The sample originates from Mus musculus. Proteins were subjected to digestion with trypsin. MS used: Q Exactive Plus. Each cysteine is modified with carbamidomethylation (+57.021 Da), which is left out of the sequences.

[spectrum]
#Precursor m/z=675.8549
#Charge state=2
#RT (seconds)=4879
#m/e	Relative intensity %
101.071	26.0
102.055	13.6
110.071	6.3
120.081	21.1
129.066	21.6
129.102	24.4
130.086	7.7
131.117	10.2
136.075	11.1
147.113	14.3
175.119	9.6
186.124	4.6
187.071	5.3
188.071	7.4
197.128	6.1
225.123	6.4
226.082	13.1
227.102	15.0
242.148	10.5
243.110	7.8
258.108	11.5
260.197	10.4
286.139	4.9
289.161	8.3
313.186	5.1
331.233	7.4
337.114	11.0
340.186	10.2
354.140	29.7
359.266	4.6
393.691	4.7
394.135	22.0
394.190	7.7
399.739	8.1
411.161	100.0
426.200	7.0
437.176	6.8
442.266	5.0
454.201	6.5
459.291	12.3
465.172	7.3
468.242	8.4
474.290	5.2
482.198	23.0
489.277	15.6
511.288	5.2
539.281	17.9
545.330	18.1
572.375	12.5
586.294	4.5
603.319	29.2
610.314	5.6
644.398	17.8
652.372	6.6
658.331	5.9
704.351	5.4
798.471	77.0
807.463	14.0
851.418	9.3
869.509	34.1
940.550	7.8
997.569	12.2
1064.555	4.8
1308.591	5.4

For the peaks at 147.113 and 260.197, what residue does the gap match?
With a residue mass of 113.084, leucine or isoleucine (L/I) matches the gap of 113.084.

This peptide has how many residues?
The peptide is 13 residues long.

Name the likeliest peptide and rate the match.
(-17.03)-QNQGAAPEIQALK
Match probability: 99%
Competing matches: none

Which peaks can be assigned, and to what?
147.113 y1, 260.197 y2, 331.233 y3, 459.291 y4, 572.375 y5, 798.471 y7, 399.739 y7^2, 869.509 y8, 940.550 y9, 997.569 y10, 226.082 b2, 354.140 b3, 411.161 b4, 482.198 b5, 129.102 y1-H2O, 130.086 y1-NH3, 442.266 y4-NH3, 337.114 b3-NH3, 394.135 b4-NH3, 465.172 b5-NH3, 454.201 a5, 129.066 internal-GA, 227.102 internal-PE, 242.148 internal-IQ, 243.110 internal-NQ, 313.186 internal-IQA, 340.186 internal-PEI, 468.242 internal-PEIQ, 539.281 internal-PEIQA, 101.071 immonium Q, 102.055 immonium E